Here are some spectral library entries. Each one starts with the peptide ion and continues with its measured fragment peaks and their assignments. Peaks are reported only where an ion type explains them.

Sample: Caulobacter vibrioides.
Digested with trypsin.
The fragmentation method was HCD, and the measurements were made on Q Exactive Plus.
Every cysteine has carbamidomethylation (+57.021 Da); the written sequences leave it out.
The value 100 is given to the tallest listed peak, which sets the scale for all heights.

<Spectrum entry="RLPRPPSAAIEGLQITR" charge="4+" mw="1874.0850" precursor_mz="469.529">
<mz>623.356 389.251 517.308 473.784 530.326 594.845 276.167 175.119 500.285 687.413 250.153 259.140 197.128 214.155 143.081 679.898 499.302 614.843 242.150 372.221 215.139</mz>
<intensity>100 54 53 47 40 33 24 22 18 15 14 8 7 6 5 5 5 5 5 4 4</intensity>
<label>"b12^2+" "y3" "y4" "b9^2+" "b10^2+" "b11^2+" "y2" "y1" "y4-NH3" "y6" "y4-H2O^2+" "y2-NH3" "internal IT-H2O" "internal LQ-CO" "internal AA" "b13^2+" "y4-H2O" "b12-NH3^2+" "internal LQ" "y3-NH3" "internal IT"</label>
</Spectrum>
Confidence in the match: very strong

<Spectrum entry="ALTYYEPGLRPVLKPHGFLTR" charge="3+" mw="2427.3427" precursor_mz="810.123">
<mz>844.510 990.564 1122.616 1072.094 909.031 185.129 237.123 286.176 827.448 268.165 414.228 265.118 835.996 175.119 431.229 1264.755 1113.611 365.703 428.182 748.747 593.339 1473.794 293.112 1601.910 215.139 730.396</mz>
<intensity>100 61 55 44 34 31 24 22 19 18 15 12 10 10 9 7 4 4 4 4 3 3 3 3 3 2</intensity>
<label>"y15^2+" "y17^2+" "y19^2+" "y18^2+" "y16^2+" "b2" "internal TY-CO" "b3" "y7" "b3-H2O" "y7^2+" "internal TY" "y15-NH3^2+" "y1" "b4-H2O" "y11" "y19-H2O^2+" "y6^2+" "internal TYY" "y19^3+" "y5" "b13" "internal YE" "b14" "internal LT" "y6"</label>
</Spectrum>
Confidence in the match: very strong